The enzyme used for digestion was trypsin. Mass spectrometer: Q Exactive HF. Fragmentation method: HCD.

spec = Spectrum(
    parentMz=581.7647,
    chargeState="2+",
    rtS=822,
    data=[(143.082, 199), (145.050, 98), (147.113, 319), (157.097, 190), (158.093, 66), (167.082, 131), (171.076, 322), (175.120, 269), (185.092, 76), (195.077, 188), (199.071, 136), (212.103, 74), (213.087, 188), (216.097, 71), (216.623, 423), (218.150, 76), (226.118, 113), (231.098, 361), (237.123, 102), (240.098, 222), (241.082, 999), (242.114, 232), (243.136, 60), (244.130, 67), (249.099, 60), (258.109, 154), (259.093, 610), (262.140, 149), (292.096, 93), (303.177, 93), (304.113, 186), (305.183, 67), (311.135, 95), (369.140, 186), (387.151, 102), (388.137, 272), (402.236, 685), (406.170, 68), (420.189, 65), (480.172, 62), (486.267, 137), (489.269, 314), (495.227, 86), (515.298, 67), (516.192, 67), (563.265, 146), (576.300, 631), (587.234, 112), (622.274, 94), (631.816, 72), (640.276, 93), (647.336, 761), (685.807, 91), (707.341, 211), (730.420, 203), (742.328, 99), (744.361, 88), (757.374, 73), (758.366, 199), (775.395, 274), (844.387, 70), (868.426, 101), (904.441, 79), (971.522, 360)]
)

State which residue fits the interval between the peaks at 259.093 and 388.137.
The difference is 129.044, which corresponds to glutamate (E), residue mass 129.043.

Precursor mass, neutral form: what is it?
In daltons, 1161.515, from (m/z − 1.00728) × 2.

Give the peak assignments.
241.082 -> b2-18; 647.336 -> y7; 402.236 -> y4; 576.300 -> y6; 259.093 -> b2; 231.098 -> a2; 147.113 -> y1; 489.269 -> y5; 775.395 -> y8; 388.137 -> b3; 240.098 -> internal-EQ-18; 758.366 -> y8-17; 157.097 -> internal-SP-28; 369.140 -> internal-EEQ-18; 258.109 -> internal-EQ; 167.082 -> internal-SP-18; 587.234 -> b5; 387.151 -> internal-EEQ; 904.441 -> y9; 218.150 -> y2; 185.092 -> internal-SP; 757.374 -> y8-18; 305.183 -> y3; 516.192 -> b4

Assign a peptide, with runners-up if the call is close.
[Acetyl]-SEEQASSPSAK
Certainty: 99%

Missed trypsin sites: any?
Missed sites: 0.